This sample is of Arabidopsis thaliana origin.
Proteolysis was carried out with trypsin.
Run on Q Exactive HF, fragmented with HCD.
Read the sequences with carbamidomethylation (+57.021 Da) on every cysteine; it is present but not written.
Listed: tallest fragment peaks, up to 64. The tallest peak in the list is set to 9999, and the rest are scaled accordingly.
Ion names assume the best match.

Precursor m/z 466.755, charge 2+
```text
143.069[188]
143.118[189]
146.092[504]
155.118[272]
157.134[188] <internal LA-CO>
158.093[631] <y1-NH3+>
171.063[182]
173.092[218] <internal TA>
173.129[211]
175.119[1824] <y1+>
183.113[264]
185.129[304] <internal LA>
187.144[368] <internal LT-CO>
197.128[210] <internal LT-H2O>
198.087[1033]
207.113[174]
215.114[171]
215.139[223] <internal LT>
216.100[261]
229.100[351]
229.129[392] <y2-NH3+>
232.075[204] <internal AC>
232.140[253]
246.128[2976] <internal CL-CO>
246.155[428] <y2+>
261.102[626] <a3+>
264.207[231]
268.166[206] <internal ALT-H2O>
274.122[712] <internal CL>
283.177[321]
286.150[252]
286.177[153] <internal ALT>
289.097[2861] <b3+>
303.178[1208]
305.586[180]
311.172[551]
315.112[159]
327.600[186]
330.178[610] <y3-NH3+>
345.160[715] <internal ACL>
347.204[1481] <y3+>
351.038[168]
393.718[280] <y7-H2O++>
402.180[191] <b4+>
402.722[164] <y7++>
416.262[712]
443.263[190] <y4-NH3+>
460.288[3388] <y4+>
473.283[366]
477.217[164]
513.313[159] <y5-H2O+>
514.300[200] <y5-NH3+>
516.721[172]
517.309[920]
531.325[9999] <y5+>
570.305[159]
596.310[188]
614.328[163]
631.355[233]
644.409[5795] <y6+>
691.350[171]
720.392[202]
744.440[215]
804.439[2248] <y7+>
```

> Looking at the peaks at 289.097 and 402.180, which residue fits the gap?
The distance between the peaks is 113.083, which fits the residue mass of leucine or isoleucine (L/I), 113.084.

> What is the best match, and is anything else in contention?
- GACLALTAR	confident, 99%